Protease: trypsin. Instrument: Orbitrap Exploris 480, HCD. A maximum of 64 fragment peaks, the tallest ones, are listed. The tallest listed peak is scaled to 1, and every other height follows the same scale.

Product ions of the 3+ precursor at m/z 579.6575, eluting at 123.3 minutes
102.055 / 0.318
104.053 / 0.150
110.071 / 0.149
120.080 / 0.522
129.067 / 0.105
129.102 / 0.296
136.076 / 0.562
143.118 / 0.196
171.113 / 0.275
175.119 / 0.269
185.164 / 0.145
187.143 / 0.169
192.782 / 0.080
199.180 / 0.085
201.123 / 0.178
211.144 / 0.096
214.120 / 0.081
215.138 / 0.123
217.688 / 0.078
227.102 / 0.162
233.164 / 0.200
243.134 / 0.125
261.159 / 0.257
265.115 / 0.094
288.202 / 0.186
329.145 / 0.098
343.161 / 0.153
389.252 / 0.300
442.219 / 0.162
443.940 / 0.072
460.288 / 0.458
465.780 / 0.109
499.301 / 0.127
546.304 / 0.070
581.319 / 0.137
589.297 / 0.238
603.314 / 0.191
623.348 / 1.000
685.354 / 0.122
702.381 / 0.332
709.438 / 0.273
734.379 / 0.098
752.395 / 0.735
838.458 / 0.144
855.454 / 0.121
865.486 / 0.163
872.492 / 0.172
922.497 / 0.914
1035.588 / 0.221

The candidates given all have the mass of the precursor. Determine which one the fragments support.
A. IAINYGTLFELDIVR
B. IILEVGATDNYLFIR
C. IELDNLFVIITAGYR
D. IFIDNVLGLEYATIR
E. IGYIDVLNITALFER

D. b and y ions with a match: 1 for A, 2 for B, 2 for C, 13 for D and 2 for E.

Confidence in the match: 99%
Peak identities: 175.119 -> y1 | 288.202 -> y2 | 389.252 -> y3 | 460.288 -> y4 | 623.348 -> y5 | 752.395 -> y6 | 865.486 -> y7 | 922.497 -> y8 | 1035.588 -> y9 | 261.159 -> b2 | 603.314 -> b5 | 702.381 -> b6 | 872.492 -> b8 | 734.379 -> y6-H2O | 685.354 -> b6-NH3 | 855.454 -> b8-NH3 | 233.164 -> a2 | 143.118 -> int(LG-CO) | 171.113 -> int(LG) | 187.143 -> int(TI-CO) | 214.120 -> int(NV) | 215.138 -> int(TI) | 243.134 -> int(LE) | 329.145 -> int(DNV) | 343.161 -> int(IDN) | 102.055 -> Imm-E | 120.080 -> Imm-F | 136.076 -> Imm-Y